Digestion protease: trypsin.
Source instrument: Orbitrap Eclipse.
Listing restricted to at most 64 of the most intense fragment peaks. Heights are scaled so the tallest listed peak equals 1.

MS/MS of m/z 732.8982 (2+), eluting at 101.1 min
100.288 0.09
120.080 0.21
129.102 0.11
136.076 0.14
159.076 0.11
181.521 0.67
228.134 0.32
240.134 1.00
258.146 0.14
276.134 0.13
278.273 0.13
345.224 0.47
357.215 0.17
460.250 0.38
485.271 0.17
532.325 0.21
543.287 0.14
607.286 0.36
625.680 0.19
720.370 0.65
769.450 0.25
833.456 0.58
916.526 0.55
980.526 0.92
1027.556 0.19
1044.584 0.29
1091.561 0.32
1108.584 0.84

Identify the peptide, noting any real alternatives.
1) ASVVQFLLM(ox)N(deam)GLR: high, 99%

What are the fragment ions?
240.134 [b3-H2O], 980.526 [y8], 1108.584 [y9], 720.370 [y6], 833.456 [y7], 916.526 [y8-CH4SO], 345.224 [y3], 460.250 [y4], 607.286 [y5], 228.134 [internal VQ], 1091.561 [y9-NH3], 1044.584 [y9-CH4SO], 120.080 [F immonium], 485.271 [b5], 357.215 [b4], 258.146 [b3], 543.287 [y5-CH4SO], 276.134 [internal QF], 159.076 [b2]

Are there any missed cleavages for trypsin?
There are none.

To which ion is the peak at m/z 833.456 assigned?
The peak at m/z 833.456 is y7: the last 7 residues (LLMNGLR), charge 1+.